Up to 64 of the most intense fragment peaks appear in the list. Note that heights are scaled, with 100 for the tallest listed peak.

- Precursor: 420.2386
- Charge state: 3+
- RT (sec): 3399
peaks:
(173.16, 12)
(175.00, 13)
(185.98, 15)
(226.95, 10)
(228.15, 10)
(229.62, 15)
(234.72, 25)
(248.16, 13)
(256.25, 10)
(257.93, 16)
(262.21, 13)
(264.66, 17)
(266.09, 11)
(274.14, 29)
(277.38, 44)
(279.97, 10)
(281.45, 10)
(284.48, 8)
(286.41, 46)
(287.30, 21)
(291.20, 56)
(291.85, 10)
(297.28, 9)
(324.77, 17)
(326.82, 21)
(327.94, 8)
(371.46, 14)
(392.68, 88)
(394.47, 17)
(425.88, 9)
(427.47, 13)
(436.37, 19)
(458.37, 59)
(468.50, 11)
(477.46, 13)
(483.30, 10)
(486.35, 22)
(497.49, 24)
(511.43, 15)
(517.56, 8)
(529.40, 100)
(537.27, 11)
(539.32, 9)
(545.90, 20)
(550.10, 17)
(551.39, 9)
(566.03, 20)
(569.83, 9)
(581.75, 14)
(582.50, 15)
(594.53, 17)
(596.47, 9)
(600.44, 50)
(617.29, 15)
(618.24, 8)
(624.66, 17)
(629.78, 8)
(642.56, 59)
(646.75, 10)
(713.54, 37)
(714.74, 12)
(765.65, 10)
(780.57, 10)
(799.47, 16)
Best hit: QHHTLLASPVR
Confidence: very high, 99%
PTMs: none
Molecular formula: C55H91N19O15
Share of listed intensity explained: 29%
Bonds covered: 7 of 10
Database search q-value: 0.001
Neutral mass: 1257.694 Da
Cleavage: one end was not made by the enzyme
Order not shown by the fragments: H3-L5, V10-R11
Assignments: b2-H2O (248.16), y2-H2O or y5-H2O++ (256.25), b2 (266.09), y2 (274.14), y3 (371.46), y4 (458.37), b4-H2O (486.35), y9++ (497.49), y5 (529.40), y10++ (566.03), b5 (617.29), y6 (642.56)

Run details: The sample under study is from Mus musculus. The study asks how disrupting RAS binding to the PI3K p110α subunit (Pik3ca RBD mutant) changes macrophage function during inflammation. Label-free secretome proteomics compared bone marrow-derived macrophages from wild-type and RBD-mutant mice, unstimulated or phagocytosing apoptotic LKR10 cells, with apoptotic LKR10 cells alone as a control. There were three biological replicates per group, each run in technical duplicate. Peptides were generated by digestion with trypsin. Acquired on Q Exactive. The fragment scans are low resolution (about ±0.5 m/z).